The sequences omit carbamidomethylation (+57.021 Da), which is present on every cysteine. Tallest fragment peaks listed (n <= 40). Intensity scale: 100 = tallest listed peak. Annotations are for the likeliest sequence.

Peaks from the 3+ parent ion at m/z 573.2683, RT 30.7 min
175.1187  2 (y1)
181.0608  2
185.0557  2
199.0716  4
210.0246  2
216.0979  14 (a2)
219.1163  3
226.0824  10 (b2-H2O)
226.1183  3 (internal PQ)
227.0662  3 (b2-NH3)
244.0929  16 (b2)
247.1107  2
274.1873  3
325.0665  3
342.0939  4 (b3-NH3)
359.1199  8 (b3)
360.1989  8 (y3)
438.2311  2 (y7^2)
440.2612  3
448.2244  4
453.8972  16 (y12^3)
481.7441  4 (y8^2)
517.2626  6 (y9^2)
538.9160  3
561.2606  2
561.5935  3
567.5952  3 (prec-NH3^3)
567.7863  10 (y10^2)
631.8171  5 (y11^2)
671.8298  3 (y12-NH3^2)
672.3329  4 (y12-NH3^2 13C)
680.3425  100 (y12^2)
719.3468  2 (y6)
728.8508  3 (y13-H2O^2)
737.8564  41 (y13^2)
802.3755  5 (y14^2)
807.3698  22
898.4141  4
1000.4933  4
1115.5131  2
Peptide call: NEDPQTASRPFDANR - 99%
PTMs: none
Elemental formula: C70H108N24O27
Monoisotopic mass: 1716.7816 Da
Mass error: +0.9 ppm
Explained intensity: 81%
Bonds covered: 11 of 14
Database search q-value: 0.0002
Source protein: 3-oxoacyl-[acyl-carrier-protein] synthase 2 (fabF, A0A916NV31)
Protein positions: 217-231
Organism: Dehalococcoides mccartyi
Precursor neutral mass: 1716.783 Da
Stretches of unproven order: P10-D12, A13-N14

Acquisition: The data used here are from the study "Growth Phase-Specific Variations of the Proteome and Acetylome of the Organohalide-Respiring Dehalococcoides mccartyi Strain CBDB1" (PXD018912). The sample was sourced from Dehalococcoides mccartyi CBDB1. Conditions of this sample: strain: CBDB1; material: cells; medium: carbonate-buffered synthetic medium with acetate, hydrogen and 1,2,3-trichlorobenzene. Digestion of the proteins employed trypsin.